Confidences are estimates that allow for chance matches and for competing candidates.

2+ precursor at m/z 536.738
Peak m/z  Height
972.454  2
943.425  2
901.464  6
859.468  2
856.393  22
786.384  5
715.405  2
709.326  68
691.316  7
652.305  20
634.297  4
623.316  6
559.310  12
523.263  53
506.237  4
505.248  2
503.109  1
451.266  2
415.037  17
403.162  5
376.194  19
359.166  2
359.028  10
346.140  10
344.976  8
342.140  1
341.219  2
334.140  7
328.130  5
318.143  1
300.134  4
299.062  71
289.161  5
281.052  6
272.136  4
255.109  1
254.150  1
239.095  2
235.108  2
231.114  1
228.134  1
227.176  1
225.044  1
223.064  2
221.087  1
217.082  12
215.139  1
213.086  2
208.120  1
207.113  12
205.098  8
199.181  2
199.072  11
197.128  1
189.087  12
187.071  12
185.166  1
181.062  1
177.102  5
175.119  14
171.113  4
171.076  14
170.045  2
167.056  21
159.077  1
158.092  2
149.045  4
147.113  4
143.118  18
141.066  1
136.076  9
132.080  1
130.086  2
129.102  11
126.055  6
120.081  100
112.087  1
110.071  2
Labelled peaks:
- immonium F, 120.081
- y6+, 709.326
- y4+, 523.263
- y7+, 856.393
- y5+, 652.305
- y3+, 376.194
- y1+, 175.119
- int SF-CO, 207.113
- int GE, 187.071
- a2+, 189.087
- b2+, 217.082
- b2-H2O+, 199.072
- b3-H2O+, 346.140
- int FG, 205.098
- int FGE, 334.140
- y6-H2O+, 691.316
- b4-H2O+, 403.162
- y2+, 289.161
- int FG-CO, 177.102
- y4-NH3+, 506.237
- y5-H2O+, 634.297
- y2-NH3+, 272.136
- y1-NH3+, 158.092
- y8+, 943.425
- int SF, 235.108
- y3-NH3+, 359.166
- y4-H2O+, 505.248
- int GE-CO, 159.077
- immonium R-NH3, 112.087
- y5-NH3++, 318.143
Potential peptides:
#1 ESFGEFSNR (99%)
Modified residues: none
Calculated mass: 1071.4621 Da
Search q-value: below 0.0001
Organism: Solanum lycopersicum

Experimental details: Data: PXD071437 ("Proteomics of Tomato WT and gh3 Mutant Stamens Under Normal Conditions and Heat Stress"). The sample analysed here came from Solanum lycopersicum. Recorded for this sample: strain: Micro-Tom; material: stamens from 10 mm floral buds. Digestion: trypsin. Recorded on Q Exactive.